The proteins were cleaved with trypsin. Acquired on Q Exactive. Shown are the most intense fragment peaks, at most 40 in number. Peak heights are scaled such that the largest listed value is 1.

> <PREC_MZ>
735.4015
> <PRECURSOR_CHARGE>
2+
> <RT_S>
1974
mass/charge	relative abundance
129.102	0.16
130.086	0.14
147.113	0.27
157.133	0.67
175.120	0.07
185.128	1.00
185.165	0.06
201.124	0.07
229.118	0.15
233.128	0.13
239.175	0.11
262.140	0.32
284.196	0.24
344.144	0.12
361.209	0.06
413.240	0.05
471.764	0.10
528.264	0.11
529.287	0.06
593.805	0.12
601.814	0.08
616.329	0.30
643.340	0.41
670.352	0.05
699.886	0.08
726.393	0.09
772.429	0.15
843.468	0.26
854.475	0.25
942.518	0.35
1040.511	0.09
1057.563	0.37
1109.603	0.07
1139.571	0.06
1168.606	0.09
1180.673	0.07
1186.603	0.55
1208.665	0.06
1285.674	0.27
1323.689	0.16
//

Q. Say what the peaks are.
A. 129.102 y1-H2O, 130.086 y1-NH3, 147.113 y1, 157.133 a2, 185.128 b2, 201.124 TV internal, 229.118 VE internal, 262.140 y2, 284.196 b3, 344.144 VED internal, 361.209 y3, 413.240 b4, 528.264 b5, 529.287 y10 2+, 593.805 y11 2+, 616.329 y6, 643.340 y12 2+, 699.886 y13 2+, 726.393 precursor-H2O 2+, 772.429 y7, 843.468 y8, 854.475 b8, 1057.563 y10, 1109.603 b11, 1168.606 y11-H2O, 1180.673 a12, 1186.603 y11, 1208.665 b12, 1285.674 y12, 1323.689 b13

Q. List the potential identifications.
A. ALVEDVARPGTVDK, 99%

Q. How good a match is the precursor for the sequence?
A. The deviation from the calculated m/z of 735.4016 is -0.1 ppm.

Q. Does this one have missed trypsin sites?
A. It has none.

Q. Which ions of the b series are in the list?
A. b2, b3, b4, b5, b8, b11, b12 and b13.